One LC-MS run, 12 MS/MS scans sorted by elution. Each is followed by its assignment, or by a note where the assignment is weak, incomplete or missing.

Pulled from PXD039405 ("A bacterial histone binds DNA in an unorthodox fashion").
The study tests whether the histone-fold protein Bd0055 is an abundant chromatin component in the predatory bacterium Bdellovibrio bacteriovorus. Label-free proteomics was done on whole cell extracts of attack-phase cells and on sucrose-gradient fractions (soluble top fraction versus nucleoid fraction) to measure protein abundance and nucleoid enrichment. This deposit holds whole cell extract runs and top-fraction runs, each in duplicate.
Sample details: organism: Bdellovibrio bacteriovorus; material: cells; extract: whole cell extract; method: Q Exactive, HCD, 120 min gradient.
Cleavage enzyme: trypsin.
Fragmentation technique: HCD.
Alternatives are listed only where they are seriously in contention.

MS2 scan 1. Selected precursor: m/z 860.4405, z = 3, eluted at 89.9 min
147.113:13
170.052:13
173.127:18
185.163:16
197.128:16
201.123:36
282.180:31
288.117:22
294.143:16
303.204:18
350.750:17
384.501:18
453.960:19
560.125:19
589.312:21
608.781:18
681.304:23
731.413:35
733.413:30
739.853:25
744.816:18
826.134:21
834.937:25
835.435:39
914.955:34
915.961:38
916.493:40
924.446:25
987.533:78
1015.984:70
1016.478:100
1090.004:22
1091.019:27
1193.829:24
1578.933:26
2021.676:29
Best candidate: VTVVEDHPFHSTEIANAPVMTVGK via the M+1 peak
Probability: 0.90
Calculated mass: 2577.2897 Da
Backbone bonds with an ion: 7 of 23
Fragment assignments:
147.113 → y1
303.204 → y3
731.413 → y7
916.493 → y9
987.533 → y10
201.123 → b2
739.853 → b13++
924.446 → b17++
282.180 → b3-H2O
173.127 → a2

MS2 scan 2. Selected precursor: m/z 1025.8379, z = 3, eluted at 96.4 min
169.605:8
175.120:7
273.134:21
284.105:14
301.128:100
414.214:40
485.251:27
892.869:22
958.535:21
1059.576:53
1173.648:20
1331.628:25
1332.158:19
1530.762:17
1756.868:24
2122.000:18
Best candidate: YHLAYAN(+0.98)VKEEPEAGDDITSQEVVLGAR
Probability: 0.55
Lower-ranked matches: YHLAYANVKEEPEAGDDITSQEVVLGAR via the M+1 peak (prob. 0.35)
Deamidation and a 13C precursor both add about 1 Da.
Fragment assignments under the best match:
175.120 → y1
958.535 → y9
1059.576 → y10
1530.762 → y15
1756.868 → y17
1331.628 → y25++
301.128 → b2
414.214 → b3
485.251 → b4
273.134 → a2

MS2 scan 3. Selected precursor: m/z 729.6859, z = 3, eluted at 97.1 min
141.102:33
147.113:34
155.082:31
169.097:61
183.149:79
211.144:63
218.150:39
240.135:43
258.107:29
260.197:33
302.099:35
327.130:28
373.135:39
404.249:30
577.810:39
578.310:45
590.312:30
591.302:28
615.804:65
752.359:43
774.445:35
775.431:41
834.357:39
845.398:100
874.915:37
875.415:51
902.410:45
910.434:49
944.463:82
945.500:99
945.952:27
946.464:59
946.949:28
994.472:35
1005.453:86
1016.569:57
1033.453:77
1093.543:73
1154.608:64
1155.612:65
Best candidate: no confident match

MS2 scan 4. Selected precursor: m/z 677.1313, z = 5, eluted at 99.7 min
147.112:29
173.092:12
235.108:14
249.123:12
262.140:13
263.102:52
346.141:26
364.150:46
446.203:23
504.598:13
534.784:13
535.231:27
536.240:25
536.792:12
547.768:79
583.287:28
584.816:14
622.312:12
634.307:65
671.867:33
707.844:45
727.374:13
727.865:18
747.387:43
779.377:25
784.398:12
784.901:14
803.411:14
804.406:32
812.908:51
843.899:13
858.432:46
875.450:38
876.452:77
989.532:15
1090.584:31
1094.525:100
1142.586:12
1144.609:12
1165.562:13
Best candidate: LPH(+57.02)NIDLHAVTGQGGGAEGSFTAPGHSSTFSFK
Probability: 0.30
Fragment assignments:
147.112 → y1
1094.525 → y10
547.768 → y10++
1165.562 → y11
583.287 → y11++
779.377 → y15++
843.899 → y16++
747.387 → b6
534.784 → b9++
727.374 → b13++
784.398 → b15++
812.908 → b16++
804.406 → b16-NH3++
784.901 → b15++ M+1

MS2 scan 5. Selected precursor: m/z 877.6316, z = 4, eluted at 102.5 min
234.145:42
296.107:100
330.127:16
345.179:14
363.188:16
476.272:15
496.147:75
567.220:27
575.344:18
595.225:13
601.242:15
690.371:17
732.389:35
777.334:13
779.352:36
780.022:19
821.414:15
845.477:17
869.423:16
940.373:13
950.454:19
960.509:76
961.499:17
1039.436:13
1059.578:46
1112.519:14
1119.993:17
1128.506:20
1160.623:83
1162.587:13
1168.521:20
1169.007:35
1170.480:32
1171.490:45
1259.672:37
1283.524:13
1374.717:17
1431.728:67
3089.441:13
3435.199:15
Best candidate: YGTEFSEGSVNPPASVKDDEGNEM(+15.99)EMDVIESK via the M+1 peak
Probability: 0.85
Calculated mass: 3505.5025 Da
Backbone bonds with an ion: 9 of 31
Fragment assignments:
234.145 → y2
363.188 → y3
476.272 → y4
575.344 → y5
690.371 → y6
821.414 → y7
950.454 → y8
1119.993 → y20++
1168.521 → y21++
779.352 → y21+++
1171.490 → b11
345.179 → y3-H2O
940.373 → b9-H2O
1039.436 → b10-H2O

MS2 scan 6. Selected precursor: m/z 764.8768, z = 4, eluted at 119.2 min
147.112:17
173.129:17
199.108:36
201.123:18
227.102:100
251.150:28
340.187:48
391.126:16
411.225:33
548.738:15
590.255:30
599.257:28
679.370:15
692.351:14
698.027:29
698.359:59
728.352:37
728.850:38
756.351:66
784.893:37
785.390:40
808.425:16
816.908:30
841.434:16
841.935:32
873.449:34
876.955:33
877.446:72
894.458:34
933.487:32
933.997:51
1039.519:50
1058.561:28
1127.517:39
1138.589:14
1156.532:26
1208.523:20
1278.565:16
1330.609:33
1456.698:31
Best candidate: VHRDEESNETIISGMGELHLEIYVER via the M+1 peak
Probability: 0.90
Calculated mass: 3054.4717 Da
Backbone bonds with an ion: 7 of 25
Fragment assignments:
679.370 → y5
340.187 → y5++
808.425 → y6
1058.561 → y8
816.908 → y14++
873.449 → y15++
548.738 → b9++
599.257 → b10++
590.255 → b10-H2O++

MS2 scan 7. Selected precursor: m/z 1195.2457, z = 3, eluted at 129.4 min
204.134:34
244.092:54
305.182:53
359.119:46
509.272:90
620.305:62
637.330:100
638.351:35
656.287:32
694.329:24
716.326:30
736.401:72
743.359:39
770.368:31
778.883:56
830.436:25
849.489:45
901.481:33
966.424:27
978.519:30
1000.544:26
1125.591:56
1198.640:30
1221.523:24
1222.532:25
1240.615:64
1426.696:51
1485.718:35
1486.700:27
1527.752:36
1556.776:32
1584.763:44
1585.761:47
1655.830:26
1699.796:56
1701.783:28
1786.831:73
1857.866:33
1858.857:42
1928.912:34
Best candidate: NEDPTVGTK(+58.01)ATSAGVAVAASNGTWDFELVQGFTGK
Probability: 0.65
Fragment assignments:
204.134 → y2
305.182 → y3
509.272 → y5
637.330 → y6
736.401 → y7
849.489 → y8
978.519 → y9
1125.591 → y10
1240.615 → y11
1426.696 → y12
1527.752 → y13
1584.763 → y14
244.092 → b2
359.119 → b3
656.287 → b6
1486.700 → b15
620.305 → y6-NH3
770.368 → b16-H2O++
1585.761 → y14 M+1

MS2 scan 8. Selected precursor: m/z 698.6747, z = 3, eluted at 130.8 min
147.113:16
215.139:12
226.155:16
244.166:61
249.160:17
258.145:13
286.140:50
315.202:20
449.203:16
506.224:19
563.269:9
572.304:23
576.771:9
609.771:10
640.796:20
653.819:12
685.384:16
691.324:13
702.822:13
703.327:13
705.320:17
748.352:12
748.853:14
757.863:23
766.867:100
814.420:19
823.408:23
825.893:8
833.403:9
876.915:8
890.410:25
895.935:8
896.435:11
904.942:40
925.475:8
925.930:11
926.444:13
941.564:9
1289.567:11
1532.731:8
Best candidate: DGIYLPEGGVIQEIGAEAPK with a calcium ion in place of two protons (+37.947 Da); the site is not settled
Probability: 0.90
Fragment assignments:
147.113 → y1
244.166 → y2
315.202 → y3
258.145 → y5++
572.304 → y6
685.384 → y7
1532.731 → y15
766.867 → y15++
823.408 → y16++
904.942 → y17++
286.140 → b3
449.203 → b4
226.155 → y2-H2O
757.863 → y15-H2O++
895.935 → y17-H2O++
896.435 → y17-NH3++

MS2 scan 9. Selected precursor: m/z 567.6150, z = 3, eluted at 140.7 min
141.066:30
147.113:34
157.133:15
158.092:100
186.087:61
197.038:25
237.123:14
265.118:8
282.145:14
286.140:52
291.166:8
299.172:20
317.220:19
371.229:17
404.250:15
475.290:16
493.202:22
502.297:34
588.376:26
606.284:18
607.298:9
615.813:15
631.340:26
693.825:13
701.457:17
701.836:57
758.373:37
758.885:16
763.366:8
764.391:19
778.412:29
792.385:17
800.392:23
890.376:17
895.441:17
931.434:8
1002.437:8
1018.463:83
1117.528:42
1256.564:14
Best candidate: NAIGDIVSMFEANGLK and a sodium ion in place of a proton (+21.982 Da), position not fixed by the fragments
Probability: 0.90
Fragment assignments:
147.113 → y1
317.220 → y3
502.297 → y5
631.340 → y6
778.412 → y7
701.836 → y13++
758.373 → y14++
186.087 → b2
299.172 → b3
493.202 → b5
606.284 → b6
792.385 → b8
282.145 → b3-NH3
158.092 → a2
764.391 → a8

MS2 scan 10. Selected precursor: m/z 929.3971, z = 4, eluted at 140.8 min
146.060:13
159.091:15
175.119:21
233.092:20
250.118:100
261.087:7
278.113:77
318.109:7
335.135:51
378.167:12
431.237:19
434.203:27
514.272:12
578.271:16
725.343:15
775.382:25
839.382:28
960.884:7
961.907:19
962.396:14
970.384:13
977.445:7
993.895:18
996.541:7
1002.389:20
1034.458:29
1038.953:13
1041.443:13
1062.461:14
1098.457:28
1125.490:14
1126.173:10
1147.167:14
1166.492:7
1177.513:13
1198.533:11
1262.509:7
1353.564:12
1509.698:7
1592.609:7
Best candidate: NYGVVYDVTSWTDVLPEFGGDTYGSDNFM(+15.99)QQR, carrying a calcium ion in place of two protons (+37.947 Da) at an undetermined site
Probability: 0.40
Fragment assignments:
175.119 → y1
431.237 → y3
578.271 → y4
725.343 → y5
839.382 → y6
1041.443 → y8
1098.457 → y9
278.113 → b2
335.135 → b3
434.203 → b4
514.272 → y4-CH4SO
775.382 → y6-CH4SO
977.445 → y8-CH4SO
1034.458 → y9-CH4SO
261.087 → b2-NH3
318.109 → b3-NH3
250.118 → a2
378.167 → int VYD
159.091 → imm. W

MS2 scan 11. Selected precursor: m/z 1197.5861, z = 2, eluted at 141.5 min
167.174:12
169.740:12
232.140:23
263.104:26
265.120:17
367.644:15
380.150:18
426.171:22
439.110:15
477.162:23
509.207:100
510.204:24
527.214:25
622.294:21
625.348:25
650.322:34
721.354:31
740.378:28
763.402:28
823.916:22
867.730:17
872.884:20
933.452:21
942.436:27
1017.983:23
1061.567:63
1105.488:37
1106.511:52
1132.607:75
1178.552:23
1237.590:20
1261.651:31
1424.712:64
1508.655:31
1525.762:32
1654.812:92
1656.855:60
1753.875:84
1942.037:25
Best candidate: FDYTIVETYEAGLQLMGSEVK via the M+1 peak
Probability: 0.99
Calculated mass: 2392.1508 Da
Backbone bonds with an ion: 12 of 20
Fragment assignments:
650.322 → y6
763.402 → y7
1061.567 → y10
1132.607 → y11
1261.651 → y12
1424.712 → y13
1525.762 → y14
1654.812 → y15
1753.875 → y16
263.104 → b2
426.171 → b3
527.214 → b4
509.207 → b4-H2O
622.294 → b5-H2O
721.354 → b6-H2O
265.120 → int YT

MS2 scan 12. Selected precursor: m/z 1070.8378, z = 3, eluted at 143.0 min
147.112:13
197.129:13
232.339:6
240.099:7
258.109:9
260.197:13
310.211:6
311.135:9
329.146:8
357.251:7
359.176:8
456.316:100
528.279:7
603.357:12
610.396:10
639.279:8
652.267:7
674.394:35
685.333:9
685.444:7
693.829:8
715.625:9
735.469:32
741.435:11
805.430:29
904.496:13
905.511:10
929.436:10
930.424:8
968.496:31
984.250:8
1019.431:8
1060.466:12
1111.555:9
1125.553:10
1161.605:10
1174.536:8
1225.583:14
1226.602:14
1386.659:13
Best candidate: EAQEETLQMLNVYSEFAEQYMAM(+15.99)PVIK via the M+2 peak
Probability: 0.90
Calculated mass: 3207.4814 Da
Backbone bonds with an ion: 12 of 26
Fragment assignments:
147.112 → y1
260.197 → y2
456.316 → y4
603.357 → y5
674.394 → y6
805.430 → y7
968.496 → y8
1225.583 → y10
329.146 → b3
929.436 → b8
1060.466 → b9
1386.659 → b12
610.396 → y6-CH4SO
741.435 → y7-CH4SO
904.496 → y8-CH4SO
1161.605 → y10-CH4SO
311.135 → b3-H2O
197.129 → int PV
240.099 → int QE-H2O
258.109 → int QE
310.211 → int PVI
359.176 → int MLN